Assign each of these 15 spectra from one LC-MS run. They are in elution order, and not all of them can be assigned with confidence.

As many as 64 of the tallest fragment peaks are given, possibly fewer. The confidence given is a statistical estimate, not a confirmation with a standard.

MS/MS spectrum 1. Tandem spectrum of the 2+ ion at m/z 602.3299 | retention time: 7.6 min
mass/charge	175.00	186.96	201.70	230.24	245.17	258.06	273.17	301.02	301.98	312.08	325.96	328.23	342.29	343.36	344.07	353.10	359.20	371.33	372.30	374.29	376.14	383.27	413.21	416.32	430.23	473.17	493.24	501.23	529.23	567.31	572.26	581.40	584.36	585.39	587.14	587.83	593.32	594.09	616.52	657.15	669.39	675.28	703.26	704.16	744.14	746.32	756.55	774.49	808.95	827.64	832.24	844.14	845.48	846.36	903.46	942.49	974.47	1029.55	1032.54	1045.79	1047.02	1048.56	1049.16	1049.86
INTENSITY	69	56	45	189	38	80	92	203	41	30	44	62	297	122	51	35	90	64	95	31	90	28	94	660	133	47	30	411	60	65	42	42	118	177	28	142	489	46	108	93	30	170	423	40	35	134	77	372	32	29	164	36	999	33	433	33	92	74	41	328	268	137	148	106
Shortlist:
* [+229.1629]-AAESSVAPSR (0.99)
Source protein: Small ribosomal subunit protein mS35 (Mrps35, Q8BJZ4) | Observed mass: 1202.645 Da | Residues whose order the peaks leave open: none
Annotation: y1 (175.00) | y3 (359.20) | y4 (430.23) | y5 (529.23) | y6 (616.52) | y7 (703.26) | y8 (832.24) | y9 (903.46) | b1 (301.02) | b2 (372.30) | b3 (501.23) | b5 (675.28) | b6 (774.49) | b7 (845.48) | b8 (942.49) | b9 (1029.55) | y2-NH3 (245.17) | y3-NH3 (342.29) | y4-NH3 (413.21) | a1 (273.17) | a2 (344.07) | a3 (473.17) | p-H2O²⁺ (593.32) | y7 isotope (704.16) | b7 isotope (846.36)

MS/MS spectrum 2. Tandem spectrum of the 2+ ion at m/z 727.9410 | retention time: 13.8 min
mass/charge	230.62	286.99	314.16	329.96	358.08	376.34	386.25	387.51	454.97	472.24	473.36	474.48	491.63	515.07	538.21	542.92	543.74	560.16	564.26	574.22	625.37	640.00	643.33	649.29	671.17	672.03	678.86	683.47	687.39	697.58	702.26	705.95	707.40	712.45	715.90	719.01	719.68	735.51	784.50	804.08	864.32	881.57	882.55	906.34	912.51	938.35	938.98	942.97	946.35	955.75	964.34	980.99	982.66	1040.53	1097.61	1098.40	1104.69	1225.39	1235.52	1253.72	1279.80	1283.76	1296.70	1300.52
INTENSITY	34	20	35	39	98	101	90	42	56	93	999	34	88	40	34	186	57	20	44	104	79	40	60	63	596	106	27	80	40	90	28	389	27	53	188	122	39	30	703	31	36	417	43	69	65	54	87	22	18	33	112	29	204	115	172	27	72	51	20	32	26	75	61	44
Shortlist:
* [+229.1629]-QGGAQPLTPK[+229.1629] (0.99)
Source protein: E3 ubiquitin-protein ligase TRIM56 (Trim56, Q80VI1) | Observed mass: 1453.867 Da | Residues whose order the peaks leave open: none
Annotation: y1 (376.34) | y2 (473.36) | y3 (574.22) | y4 (687.39) | y5 (784.50) | y6 (912.51) | y8 (1040.53) | y9 (1097.61) | b1 (358.08) | b3 (472.24) | b5 (671.17) | b7 (881.57) | b8 (982.66) | b7-NH3 (864.32) | b8-H2O (964.34) | a5 (643.33) | p-H2O²⁺ (719.01) | y2 isotope (474.48) | b5 isotope (672.03) | b7 isotope (882.55)

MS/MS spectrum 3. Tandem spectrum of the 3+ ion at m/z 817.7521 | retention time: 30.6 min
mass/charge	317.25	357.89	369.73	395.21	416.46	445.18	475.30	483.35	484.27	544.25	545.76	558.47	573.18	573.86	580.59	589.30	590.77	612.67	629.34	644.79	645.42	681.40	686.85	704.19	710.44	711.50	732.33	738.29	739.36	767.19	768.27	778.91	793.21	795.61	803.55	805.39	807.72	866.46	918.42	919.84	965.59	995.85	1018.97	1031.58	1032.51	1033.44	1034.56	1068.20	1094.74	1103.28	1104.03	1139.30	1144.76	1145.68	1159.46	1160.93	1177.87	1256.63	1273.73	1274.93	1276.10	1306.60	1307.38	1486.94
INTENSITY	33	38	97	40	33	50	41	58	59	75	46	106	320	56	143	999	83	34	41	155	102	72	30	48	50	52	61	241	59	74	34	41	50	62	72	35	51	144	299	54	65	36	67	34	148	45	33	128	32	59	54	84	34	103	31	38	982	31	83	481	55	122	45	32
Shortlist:
* [+229.1629]-QSLSSADNLEPDVQGHQVAAR (0.99)
Source protein: Brefeldin A-inhibited guanine nucleotide-exchange protein 2 (Arfgef2, A2A5R2) | Observed mass: 2450.234 Da | Residues whose order the peaks leave open: Q1-S2, P11-D12
Annotation: y3 (317.25) | y4 (416.46) | y5 (544.25) | y6 (681.40) | y7 (738.29) | y7²⁺ (369.73) | y8 (866.46) | y9 (965.59) | y9²⁺ (483.35) | y11 (1177.87) | y11²⁺ (589.30) | y12 (1306.60) | y13²⁺ (710.44) | b2 (445.18) | b3 (558.47) | b4 (645.42) | b5 (732.33) | b6 (803.55) | b7 (918.42) | b8 (1032.51) | b9 (1145.68) | b9²⁺ (573.18) | b10 (1274.93) | b12 (1486.94) | b18²⁺ (1068.20) | b20²⁺ (1139.30) | y11-H2O²⁺ (580.59) | y12-H2O²⁺ (644.79) | b10-H2O (1256.63) | y7 isotope (739.36) | b8 isotope (1033.44) | b10 isotope (1276.10)

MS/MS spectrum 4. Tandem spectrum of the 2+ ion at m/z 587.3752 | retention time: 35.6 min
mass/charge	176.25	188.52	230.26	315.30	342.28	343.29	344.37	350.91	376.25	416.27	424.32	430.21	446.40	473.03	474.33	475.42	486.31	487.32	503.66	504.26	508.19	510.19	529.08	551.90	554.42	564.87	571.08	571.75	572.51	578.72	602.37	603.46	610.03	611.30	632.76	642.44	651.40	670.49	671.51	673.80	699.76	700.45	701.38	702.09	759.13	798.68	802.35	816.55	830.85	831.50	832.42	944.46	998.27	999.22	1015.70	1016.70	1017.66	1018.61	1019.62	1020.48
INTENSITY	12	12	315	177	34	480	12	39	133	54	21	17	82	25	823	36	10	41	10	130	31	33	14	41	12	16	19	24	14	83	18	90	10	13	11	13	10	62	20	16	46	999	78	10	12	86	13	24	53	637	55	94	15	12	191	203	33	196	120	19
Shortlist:
* [+229.1629]-LMGAPVK[+229.1629] (0.80)
* something unlisted (0.20)
Observed mass: 1172.736 Da
Annotation: y1 (376.25) | y2 (475.42) | y5 (700.45) | y5²⁺ (350.91) | y6 (831.50) | y6²⁺ (416.27) | b1 (343.29) | b2 (474.33) | b4 (602.37) | b6 (798.68) | a1 (315.30) | a2 (446.40) | p-H2O²⁺ (578.72) | y5 isotope (701.38) | y6 isotope (832.42)

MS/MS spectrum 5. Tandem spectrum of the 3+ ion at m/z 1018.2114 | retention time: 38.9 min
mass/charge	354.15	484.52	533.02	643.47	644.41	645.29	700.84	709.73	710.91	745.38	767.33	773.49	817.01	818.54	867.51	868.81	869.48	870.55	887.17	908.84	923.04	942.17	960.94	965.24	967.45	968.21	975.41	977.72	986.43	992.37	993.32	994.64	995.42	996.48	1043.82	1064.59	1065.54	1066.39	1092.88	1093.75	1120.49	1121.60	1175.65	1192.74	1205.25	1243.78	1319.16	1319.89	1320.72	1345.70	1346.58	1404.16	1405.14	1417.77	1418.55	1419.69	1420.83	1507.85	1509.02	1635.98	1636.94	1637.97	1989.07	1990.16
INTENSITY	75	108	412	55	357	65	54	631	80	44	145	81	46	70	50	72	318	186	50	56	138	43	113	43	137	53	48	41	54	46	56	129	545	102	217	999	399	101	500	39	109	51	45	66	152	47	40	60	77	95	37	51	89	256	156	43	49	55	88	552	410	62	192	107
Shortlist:
* [+42.0106]-MLK[+229.1629]PQPPQQTSQPQQPPPTQQAVAR (0.99)
Source protein: Ataxin-2-like protein (Atxn2l, Q7TQH0) | Observed mass: 3051.612 Da | Residues whose order the peaks leave open: L2-K3, P4-Q5, P6-Q9, T19-Q21, A22-V23, A24-R25
Annotation: y7 (773.49) | y9 (967.45) | y9²⁺ (484.52) | y10 (1064.59) | y11 (1192.74) | y12 (1320.72) | y13 (1417.77) | y13²⁺ (709.73) | y15²⁺ (817.01) | y20²⁺ (1092.88) | y22²⁺ (1205.25) | y24³⁺ (960.94) | b3 (644.41) | b5 (869.48) | b9 (1319.89) | b10 (1420.83) | b11 (1507.85) | b12 (1635.98) | b12²⁺ (818.54) | b15 (1989.07) | b16²⁺ (1043.82) | b21²⁺ (1319.16) | b23²⁺ (1404.16) | y11-NH3 (1175.65) | b22-H2O²⁺ (1345.70) | y18²⁺ or b15²⁺ (995.42) | b3 isotope (645.29) | y10 isotope (1065.54) | b12 isotope (1636.94)

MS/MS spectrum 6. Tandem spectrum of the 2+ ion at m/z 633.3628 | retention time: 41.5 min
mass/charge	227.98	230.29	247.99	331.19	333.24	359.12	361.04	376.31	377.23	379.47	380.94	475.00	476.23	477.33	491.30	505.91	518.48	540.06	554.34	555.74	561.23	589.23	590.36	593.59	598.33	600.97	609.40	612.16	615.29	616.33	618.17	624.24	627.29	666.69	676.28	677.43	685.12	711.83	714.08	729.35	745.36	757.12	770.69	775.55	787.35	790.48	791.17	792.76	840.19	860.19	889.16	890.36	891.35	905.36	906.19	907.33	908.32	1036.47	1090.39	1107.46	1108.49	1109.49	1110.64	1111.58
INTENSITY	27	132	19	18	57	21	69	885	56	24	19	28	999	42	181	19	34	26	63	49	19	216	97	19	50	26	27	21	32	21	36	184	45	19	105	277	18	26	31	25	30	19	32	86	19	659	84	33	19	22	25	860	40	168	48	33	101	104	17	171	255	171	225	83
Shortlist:
* [+229.1629]-MDLSVDK[+229.1629] (0.99)
Source protein: Trinucleotide repeat-containing gene 6B protein (Tnrc6b, Q8BKI2) | Observed mass: 1264.711 Da | Residues whose order the peaks leave open: none
Annotation: y1 (376.31) | y2 (491.30) | y4 (677.43) | y5 (790.48) | y6 (905.36) | b1 (361.04) | b2 (476.23) | b3 (589.23) | b4 (676.28) | b5 (775.55) | b6 (890.36) | a1 (333.24) | p-H2O²⁺ (624.24) | y1 isotope (377.23) | b2 isotope (477.33) | b6 isotope (891.35) | y6 isotope (906.19)

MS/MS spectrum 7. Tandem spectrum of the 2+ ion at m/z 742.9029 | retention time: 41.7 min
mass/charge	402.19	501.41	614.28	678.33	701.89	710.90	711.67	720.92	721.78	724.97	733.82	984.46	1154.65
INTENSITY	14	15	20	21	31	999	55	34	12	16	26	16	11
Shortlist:
* [+229.1629]-TAVLETM[+15.9949]TAFR (0.90)
Source protein: Delta-aminolevulinic acid dehydratase (Alad, P10518) | Observed mass: 1483.791 Da | Residues whose order the peaks leave open: T1-A2, V3-L4, E5-R11
Annotation: b2 (402.19) | b4 (614.28) | p-H2O²⁺ (733.82)

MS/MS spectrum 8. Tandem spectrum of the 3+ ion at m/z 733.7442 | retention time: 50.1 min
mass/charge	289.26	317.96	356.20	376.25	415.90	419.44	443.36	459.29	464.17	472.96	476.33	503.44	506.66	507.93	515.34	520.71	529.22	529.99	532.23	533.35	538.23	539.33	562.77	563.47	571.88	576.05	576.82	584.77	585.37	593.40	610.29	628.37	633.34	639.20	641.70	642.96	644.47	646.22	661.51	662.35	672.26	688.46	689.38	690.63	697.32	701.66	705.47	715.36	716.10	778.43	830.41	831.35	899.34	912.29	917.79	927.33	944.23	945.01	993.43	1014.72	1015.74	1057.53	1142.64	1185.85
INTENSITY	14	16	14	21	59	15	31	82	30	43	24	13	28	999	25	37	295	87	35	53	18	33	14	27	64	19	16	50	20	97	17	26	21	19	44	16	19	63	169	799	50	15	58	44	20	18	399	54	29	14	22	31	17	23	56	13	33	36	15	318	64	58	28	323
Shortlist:
* [+229.1629]-AAASGNENIQPPPLAYK[+229.1629] (0.99)
Observed mass: 2198.211 Da | Residues whose order the peaks leave open: A1-A3, S4-E7, P12-A15
Annotation: y1 (376.25) | y2 (539.33) | y6 (917.79) | y6²⁺ (459.29) | y7 (1014.72) | y7²⁺ (507.93) | y8 (1142.64) | y8²⁺ (571.88) | b3 (443.36) | b7 (830.41) | b8²⁺ (472.96) | b9 (1057.53) | b9²⁺ (529.22) | b10 (1185.85) | y4-H2O (705.47) | b10²⁺ or y3-NH3 (593.40) | y7 isotope (1015.74)

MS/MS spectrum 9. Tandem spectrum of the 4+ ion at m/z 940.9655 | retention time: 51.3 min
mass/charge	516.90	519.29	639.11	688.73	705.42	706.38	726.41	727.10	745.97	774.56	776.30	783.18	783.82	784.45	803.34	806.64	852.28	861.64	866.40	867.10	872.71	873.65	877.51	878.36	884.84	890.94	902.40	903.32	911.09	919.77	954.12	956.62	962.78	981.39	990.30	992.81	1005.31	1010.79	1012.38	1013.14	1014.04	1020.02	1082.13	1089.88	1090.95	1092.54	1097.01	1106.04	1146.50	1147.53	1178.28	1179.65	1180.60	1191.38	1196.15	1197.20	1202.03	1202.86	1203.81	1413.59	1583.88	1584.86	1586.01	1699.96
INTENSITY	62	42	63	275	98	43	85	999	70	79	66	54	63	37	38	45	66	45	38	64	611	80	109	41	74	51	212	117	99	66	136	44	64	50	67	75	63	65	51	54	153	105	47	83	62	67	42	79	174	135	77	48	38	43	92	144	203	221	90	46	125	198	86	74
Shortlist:
* [+229.1629]-DEALEDEDSK[+229.1629]K[+229.1629]DDGISFSSQTAWAGSER (0.99)
Source protein: Eukaryotic translation initiation factor 2 subunit 2 (Eif2s2, Q99L45) | Observed mass: 3759.833 Da | Residues whose order the peaks leave open: D1-D6, S9-D13, G14-I15, S16-F17, S19-Q20, A24-R28
Annotation: y5 (519.29) | y6 (705.42) | y7 (776.30) | y8 (877.51) | y10 (1092.54) | y11 (1179.65) | y13 (1413.59) | y15 (1583.88) | y20³⁺ (872.71) | y21³⁺ (911.09) | y22³⁺ (954.12) | b6 (902.40) | b8 (1146.50) | b13²⁺ (1089.88) | b13³⁺ (727.10) | y6 isotope (706.38) | y8 isotope (878.36) | b6 isotope (903.32) | b8 isotope (1147.53) | y11 isotope (1180.60)

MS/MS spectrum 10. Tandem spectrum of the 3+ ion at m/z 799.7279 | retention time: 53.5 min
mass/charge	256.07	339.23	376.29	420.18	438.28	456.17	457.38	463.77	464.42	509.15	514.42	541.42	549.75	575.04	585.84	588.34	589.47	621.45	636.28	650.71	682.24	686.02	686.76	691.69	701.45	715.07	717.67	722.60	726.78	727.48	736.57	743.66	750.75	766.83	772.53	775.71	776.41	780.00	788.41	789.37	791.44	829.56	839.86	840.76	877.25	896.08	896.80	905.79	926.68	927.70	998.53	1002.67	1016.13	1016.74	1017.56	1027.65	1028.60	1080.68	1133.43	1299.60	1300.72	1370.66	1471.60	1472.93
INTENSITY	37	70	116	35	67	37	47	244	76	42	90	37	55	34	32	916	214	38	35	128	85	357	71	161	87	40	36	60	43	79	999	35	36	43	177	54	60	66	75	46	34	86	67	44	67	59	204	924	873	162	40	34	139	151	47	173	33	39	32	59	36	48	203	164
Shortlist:
* [+229.1629]-GSM[+15.9949]TM[+15.9949]SC[+57.0215]PWATPQLPDK[+229.1629] (0.99)
Source protein: Monofunctional C1-tetrahydrofolate synthase, mitochondrial (Mthfd1l, Q3V3R1) | Observed mass: 2396.162 Da | Residues whose order the peaks leave open: G1-C7, P8-W9, P15-D16
Annotation: y1 (376.29) | y3 (588.34) | y4 (701.45) | y5 (829.56) | y6 (926.68) | y6²⁺ (463.77) | y7 (1027.65) | y7²⁺ (514.42) | y8²⁺ (549.75) | y10²⁺ (691.69) | b9 (1299.60) | b9²⁺ (650.71) | b10 (1370.66) | b10²⁺ (686.02) | b11 (1471.60) | b11²⁺ (736.57) | b14²⁺ (905.79) | y8-H2O (1080.68) | b11-H2O²⁺ (727.48) | b13-H2O²⁺ (839.86) | y3 isotope (589.47) | y6 isotope (927.70) | y7 isotope (1028.60) | b9 isotope (1300.72)

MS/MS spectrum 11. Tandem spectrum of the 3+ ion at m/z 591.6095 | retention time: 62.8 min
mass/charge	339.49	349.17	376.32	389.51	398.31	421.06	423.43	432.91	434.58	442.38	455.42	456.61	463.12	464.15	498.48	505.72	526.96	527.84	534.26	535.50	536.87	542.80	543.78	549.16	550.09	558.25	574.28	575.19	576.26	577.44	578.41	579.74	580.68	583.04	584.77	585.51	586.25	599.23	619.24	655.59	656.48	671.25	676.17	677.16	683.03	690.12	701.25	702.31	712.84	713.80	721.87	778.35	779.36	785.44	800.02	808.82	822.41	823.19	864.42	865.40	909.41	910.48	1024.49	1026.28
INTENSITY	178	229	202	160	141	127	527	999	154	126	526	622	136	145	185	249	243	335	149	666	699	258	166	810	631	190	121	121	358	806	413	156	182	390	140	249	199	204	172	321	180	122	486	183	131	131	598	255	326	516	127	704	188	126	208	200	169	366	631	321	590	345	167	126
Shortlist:
* [+229.1629]-QTDFGMYDYFTR (0.99)
Observed mass: 1771.807 Da | Residues whose order the peaks leave open: Q1-D3, F10-T11
Annotation: y3 (423.43) | y4 (586.25) | y5 (701.25) | y6 (864.42) | y6²⁺ (432.91) | y7²⁺ (498.48) | y8²⁺ (526.96) | b3 (574.28) | b5 (778.35) | b6 (909.41) | b6²⁺ (455.42) | b7²⁺ (536.87) | b9²⁺ (676.17) | b11²⁺ (800.02) | b7-H2O²⁺ (527.84) | y5 isotope (702.31) | b5 isotope (779.36) | y6 isotope (865.40) | b6 isotope (910.48)

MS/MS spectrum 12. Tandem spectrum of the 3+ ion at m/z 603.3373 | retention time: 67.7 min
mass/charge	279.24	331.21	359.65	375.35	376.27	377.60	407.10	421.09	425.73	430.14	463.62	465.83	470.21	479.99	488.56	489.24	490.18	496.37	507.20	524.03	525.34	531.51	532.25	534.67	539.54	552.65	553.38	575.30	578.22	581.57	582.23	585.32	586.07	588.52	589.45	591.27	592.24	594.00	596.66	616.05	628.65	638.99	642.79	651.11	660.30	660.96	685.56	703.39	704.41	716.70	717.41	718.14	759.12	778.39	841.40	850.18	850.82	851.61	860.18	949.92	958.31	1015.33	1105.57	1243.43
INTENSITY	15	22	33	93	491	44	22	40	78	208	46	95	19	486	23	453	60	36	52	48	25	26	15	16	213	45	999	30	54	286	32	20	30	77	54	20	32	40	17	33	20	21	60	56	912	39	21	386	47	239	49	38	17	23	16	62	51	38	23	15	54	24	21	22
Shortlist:
* [+229.1629]-EHFSEVFVDLK[+229.1629] (0.99)
Observed mass: 1806.990 Da | Residues whose order the peaks leave open: E1-H2, F3-S4, V8-D9
Annotation: y1 (376.27) | y2 (489.24) | y4 (703.39) | y5²⁺ (425.73) | y7²⁺ (539.54) | b2 (496.37) | b5²⁺ (430.14) | b6 (958.31) | b6²⁺ (479.99) | b7 (1105.57) | b7²⁺ (553.38) | b9²⁺ (660.30) | a1 (331.21) | y2 isotope (490.18) | y4 isotope (704.41)

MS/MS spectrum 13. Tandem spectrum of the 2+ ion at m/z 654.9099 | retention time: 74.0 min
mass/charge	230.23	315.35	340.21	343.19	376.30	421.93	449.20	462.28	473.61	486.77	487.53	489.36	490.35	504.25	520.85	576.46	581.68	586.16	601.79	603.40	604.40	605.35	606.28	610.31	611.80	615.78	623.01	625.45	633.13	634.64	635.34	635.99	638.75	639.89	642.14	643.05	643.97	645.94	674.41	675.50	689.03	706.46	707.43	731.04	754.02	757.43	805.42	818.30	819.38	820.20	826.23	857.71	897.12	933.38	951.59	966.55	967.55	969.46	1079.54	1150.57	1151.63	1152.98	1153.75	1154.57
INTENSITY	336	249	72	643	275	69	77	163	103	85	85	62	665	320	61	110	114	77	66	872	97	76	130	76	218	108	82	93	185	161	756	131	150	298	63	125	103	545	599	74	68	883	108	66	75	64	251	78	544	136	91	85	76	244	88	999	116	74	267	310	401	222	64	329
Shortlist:
* [+229.1629]-LFLAMQK[+229.1629] (0.99)
Source protein: Sphingosine kinase 1 (Sphk1, Q8CI15) | Observed mass: 1307.805 Da | Residues whose order the peaks leave open: none
Annotation: y1 (376.30) | y2 (504.25) | y3 (635.34) | y4 (706.46) | y5 (819.38) | y6 (966.55) | b1 (343.19) | b2 (490.35) | b3 (603.40) | b4 (674.41) | b5 (805.42) | b6 (933.38) | a1 (315.35) | a2 (462.28) | p-H2O²⁺ (645.94) | b3 isotope (604.40) | b4 isotope (675.50) | y4 isotope (707.43) | y5 isotope (820.20) | y6 isotope (967.55)

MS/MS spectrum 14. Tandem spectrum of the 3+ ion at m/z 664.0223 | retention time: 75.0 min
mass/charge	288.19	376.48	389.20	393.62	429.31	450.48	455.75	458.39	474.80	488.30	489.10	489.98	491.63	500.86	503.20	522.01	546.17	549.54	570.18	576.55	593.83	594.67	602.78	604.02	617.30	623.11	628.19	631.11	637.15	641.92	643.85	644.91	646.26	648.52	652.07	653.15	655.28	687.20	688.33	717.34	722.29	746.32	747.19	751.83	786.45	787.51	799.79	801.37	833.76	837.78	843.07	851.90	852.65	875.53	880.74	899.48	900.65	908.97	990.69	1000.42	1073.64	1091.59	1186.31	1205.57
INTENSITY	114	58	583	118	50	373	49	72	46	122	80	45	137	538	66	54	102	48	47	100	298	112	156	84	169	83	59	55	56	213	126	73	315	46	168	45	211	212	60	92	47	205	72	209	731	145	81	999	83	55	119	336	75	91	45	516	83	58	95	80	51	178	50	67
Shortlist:
* [+229.1629]-GTLDAVLTDEEEVTLR (0.99)
Source protein: eEF1A lysine and N-terminal methyltransferase (Mettl13, Q91YR5) | Observed mass: 1989.045 Da | Residues whose order the peaks leave open: T2-V6, L15-R16
Annotation: y2 (288.19) | y3 (389.20) | y4 (488.30) | y5 (617.30) | y6 (746.32) | y7 (875.53) | y9 (1091.59) | y9²⁺ (546.17) | y10²⁺ (602.78) | y15²⁺ (852.65) | b6 (786.45) | b7 (899.48) | b7²⁺ (450.48) | b8 (1000.42) | b8²⁺ (500.86) | b10²⁺ (623.11) | b12²⁺ (751.83) | b13²⁺ (801.37) | b14²⁺ (851.90) | y10-H2O²⁺ (593.83) | b14-H2O²⁺ (843.07) | b5 or b11²⁺ (687.20) | y6 isotope (747.19) | b6 isotope (787.51) | b7 isotope (900.65)

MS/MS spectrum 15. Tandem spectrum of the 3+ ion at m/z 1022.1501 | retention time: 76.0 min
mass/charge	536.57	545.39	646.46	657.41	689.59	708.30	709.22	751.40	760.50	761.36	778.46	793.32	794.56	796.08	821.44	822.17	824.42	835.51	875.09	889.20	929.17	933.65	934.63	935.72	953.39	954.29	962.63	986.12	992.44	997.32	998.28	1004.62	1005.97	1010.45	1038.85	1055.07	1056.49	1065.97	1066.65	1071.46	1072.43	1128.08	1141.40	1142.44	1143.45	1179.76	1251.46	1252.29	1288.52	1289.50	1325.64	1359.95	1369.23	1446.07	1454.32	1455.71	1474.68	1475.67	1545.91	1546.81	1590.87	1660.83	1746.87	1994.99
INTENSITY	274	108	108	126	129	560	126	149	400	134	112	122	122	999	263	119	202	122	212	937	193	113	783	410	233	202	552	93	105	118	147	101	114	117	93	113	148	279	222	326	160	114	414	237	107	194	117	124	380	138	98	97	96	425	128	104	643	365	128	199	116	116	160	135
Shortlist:
* [+229.1629]-VYTDLIHSC[+57.0215]SNAGEFSTC[+57.0215]FTELQR (0.99)
Source protein: 2'-5'-oligoadenylate synthase 3 (Oas3, Q8VI93) | Observed mass: 3063.428 Da | Residues whose order the peaks leave open: V1-D4, S8-C9, S10-N11, E21-Q23
Annotation: y4 (545.39) | y5 (646.46) | y6 (793.32) | y7 (953.39) | y9 (1141.40) | y10 (1288.52) | y12 (1474.68) | y15 (1746.87) | y18²⁺ (1065.97) | b4 (708.30) | b5 (821.44) | b6 (934.63) | b7 (1071.46) | b7²⁺ (536.57) | b11²⁺ (760.50) | b12 (1590.87) | b12²⁺ (796.08) | b13²⁺ (824.42) | b14²⁺ (889.20) | b15²⁺ (962.63) | b16²⁺ (1005.97) | b17²⁺ (1056.49) | b23²⁺ (1446.07) | b4 isotope (709.22) | b6 isotope (935.72) | b7 isotope (1072.43) | y9 isotope (1142.44) | y10 isotope (1289.50) | y12 isotope (1475.67)

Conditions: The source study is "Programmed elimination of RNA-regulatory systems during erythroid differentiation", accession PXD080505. Species in the dataset: Homo sapiens and Mus musculus. Sample details: material: sorted blood reticulocytes; method: TMT multiplexed, SPS-MS3 with FAIMS; fraction: BPRP fraction 06. Proteins were proteolysed with trypsin. The technique used to fragment the peptides was CID. Fragment tolerance: 0.5 m/z.